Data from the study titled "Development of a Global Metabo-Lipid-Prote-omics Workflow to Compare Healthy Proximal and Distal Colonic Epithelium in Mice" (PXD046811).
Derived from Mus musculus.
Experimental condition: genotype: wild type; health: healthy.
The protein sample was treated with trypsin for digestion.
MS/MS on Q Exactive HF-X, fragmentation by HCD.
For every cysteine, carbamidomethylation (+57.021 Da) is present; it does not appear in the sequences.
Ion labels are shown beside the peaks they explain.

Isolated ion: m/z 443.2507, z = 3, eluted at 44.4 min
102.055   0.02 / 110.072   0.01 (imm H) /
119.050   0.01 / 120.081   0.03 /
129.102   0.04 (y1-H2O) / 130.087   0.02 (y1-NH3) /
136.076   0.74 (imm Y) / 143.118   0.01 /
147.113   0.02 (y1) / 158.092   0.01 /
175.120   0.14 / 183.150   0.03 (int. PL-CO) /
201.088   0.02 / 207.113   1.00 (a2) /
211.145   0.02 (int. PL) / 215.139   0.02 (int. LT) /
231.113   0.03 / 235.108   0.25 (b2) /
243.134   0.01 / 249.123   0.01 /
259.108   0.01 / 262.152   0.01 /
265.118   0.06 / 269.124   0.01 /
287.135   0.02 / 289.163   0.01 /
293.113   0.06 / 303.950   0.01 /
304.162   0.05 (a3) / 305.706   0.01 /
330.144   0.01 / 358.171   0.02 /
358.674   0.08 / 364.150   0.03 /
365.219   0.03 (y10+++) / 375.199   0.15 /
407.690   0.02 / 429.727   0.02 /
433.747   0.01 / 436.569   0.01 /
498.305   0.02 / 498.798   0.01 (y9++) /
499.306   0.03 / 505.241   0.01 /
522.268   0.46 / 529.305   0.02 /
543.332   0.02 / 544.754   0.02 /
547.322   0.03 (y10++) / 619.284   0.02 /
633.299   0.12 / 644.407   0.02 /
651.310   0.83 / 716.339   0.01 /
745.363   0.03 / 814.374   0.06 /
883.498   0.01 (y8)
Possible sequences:
#1 AYPLADAHLTKK [90%]
Mods: none; Matched intensity: 48%; Backbone bonds with an ion: 4 of 11; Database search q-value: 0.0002; Protein match: NHP2-like protein 1 (Snu13, Q9D0T1); Residues: 10-21; Order taken from the database: A1-Y2, A5-K11